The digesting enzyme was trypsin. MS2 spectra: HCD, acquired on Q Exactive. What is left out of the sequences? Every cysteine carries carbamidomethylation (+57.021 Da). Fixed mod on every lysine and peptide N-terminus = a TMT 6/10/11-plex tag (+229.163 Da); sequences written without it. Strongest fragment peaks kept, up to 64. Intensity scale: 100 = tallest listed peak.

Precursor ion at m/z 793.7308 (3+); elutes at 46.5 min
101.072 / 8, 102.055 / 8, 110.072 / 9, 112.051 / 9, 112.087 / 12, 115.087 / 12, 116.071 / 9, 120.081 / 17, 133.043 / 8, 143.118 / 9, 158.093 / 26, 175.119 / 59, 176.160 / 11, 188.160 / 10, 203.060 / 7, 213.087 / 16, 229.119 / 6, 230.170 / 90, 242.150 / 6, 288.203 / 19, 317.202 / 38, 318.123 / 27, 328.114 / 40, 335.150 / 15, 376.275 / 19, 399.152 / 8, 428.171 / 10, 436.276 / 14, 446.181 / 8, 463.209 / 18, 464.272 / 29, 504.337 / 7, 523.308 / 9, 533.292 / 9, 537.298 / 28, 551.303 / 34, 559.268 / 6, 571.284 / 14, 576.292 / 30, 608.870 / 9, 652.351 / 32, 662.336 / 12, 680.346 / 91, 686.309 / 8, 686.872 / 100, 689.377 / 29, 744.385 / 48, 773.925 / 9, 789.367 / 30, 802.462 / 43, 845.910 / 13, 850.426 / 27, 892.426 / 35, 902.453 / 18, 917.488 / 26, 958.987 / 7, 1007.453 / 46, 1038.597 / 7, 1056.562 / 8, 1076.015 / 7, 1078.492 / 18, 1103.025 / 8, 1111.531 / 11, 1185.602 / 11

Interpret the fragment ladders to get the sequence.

For the precursor at m/z 793.7308 in charge state 3+, the neutral mass is 2378.171 Da.

y-ion ladder, read starting at the C-terminus, from H2O plus a proton (19.018):
y1 175.119: +156.101 = R
y2 335.150: +160.031 = C(+57.02)
y3 463.209: +128.059 = Q
y4 576.292: +113.083 = L/I
y5 689.377: +113.085 = L/I
y6 802.462: +113.085 = L/I
y7 917.488: +115.026 = D
What remains between the final y ion and the whole peptide (MH+)? 1461.69 = residues not identified by this step

b ladder as read from the N-terminus, with a proton (1.007) as the base:
b1 317.202: +316.195 = S with the terminal +229.16
b2 464.272: +147.070 = F
b3 551.303: +87.031 = S
b4 680.346: +129.043 = E
b6 892.426: +212.080 = a gap, perhaps D + P
b7 1007.453: +115.027 = D
b8 1078.492: +71.039 = A

b 1078.492 plus y 917.488 differs from the neutral mass plus two protons by 384.21 = residues not identified by this step

The steps fix SFSE<gap 212.080>DA<gap 384.21>DLLLQCR, where a mass stands for residues that they leave open. Any L could be I.

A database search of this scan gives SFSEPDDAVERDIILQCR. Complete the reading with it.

212.080 Da is PD, whose residues add up to 212.080.
384.21 Da is VER, whose residues add up to 384.212.
Its calculated mass is 2378.174 Da, and the precursor gives 2378.171.

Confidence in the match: near certain
Identified fragments:
175.119 → y1
335.150 → y2
463.209 → y3
576.292 → y4
689.377 → y5
802.462 → y6
917.488 → y7
537.298 → y8^2+
686.872 → y11^2+
744.385 → y12^2+
850.426 → y14^2+
317.202 → b1
464.272 → b2
551.303 → b3
680.346 → b4
892.426 → b6
1007.453 → b7
1078.492 → b8
789.367 → b12^2+
845.910 → b13^2+
902.453 → b14^2+
958.987 → b15^2+
158.093 → y1-NH3
318.123 → y2-NH3
446.181 → y3-NH3
559.268 → y4-NH3
1056.562 → y8-NH3
1185.602 → y9-NH3
533.292 → b3-H2O
662.336 → b4-H2O
436.276 → a2
523.308 → a3
652.351 → a4
213.087 → internal PD
229.119 → internal VE
242.150 → internal LQ
328.114 → internal PDD
399.152 → internal PDDA
101.072 → imm(Q)
102.055 → imm(E)
112.087 → imm(R-NH3)
120.081 → imm(F)
133.043 → imm(C(cam))
230.170 → intact tag